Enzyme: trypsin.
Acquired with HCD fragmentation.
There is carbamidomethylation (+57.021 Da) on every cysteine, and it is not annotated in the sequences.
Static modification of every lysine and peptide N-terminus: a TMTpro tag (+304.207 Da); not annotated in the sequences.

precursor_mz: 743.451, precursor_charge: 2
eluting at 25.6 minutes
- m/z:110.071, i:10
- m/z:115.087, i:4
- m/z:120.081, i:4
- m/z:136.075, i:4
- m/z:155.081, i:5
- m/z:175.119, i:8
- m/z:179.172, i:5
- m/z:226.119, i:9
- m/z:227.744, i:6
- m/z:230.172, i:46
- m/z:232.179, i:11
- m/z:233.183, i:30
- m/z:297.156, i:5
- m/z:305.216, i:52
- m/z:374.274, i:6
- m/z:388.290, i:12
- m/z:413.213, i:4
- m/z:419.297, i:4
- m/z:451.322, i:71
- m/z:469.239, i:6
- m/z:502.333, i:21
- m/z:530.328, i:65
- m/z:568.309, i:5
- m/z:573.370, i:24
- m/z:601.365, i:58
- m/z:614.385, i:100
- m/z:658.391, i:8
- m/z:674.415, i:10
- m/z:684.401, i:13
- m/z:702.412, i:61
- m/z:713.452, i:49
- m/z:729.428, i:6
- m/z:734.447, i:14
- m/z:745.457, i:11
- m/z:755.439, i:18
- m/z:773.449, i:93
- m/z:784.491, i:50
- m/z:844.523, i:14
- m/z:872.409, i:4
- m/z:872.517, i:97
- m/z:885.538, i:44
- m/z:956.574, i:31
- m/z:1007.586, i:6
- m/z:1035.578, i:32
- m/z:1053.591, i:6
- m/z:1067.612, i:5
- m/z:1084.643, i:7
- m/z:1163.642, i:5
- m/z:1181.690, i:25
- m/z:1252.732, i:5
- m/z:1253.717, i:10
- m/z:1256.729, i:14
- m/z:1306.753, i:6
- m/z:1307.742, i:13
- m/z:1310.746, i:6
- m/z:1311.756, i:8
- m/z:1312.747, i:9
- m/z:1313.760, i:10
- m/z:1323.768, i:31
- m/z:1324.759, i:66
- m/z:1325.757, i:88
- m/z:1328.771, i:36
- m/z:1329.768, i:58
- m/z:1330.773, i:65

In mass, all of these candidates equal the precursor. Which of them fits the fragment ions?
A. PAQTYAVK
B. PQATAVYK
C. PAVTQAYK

Answer: B, PQATAVYK.

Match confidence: 0.99
Peaks accounted for:
* 451.32 = y1
* 614.39 = y2
* 713.45 = y3
* 784.49 = y4
* 885.54 = y5
* 956.57 = y6
* 1084.64 = y7
* 530.33 = b2
* 601.37 = b3
* 702.41 = b4
* 773.45 = b5
* 872.52 = b6
* 1035.58 = b7
* 1067.61 = y7-NH3
* 684.40 = b4-H2O
* 755.44 = b5-H2O
* 374.27 = a1
* 502.33 = a2
* 573.37 = a3
* 674.42 = a4
* 745.46 = a5
* 844.52 = a6
* 1007.59 = a7
* 734.45 = precursor-H2O++
* 136.08 = immonium Y
* 305.22 = tag ion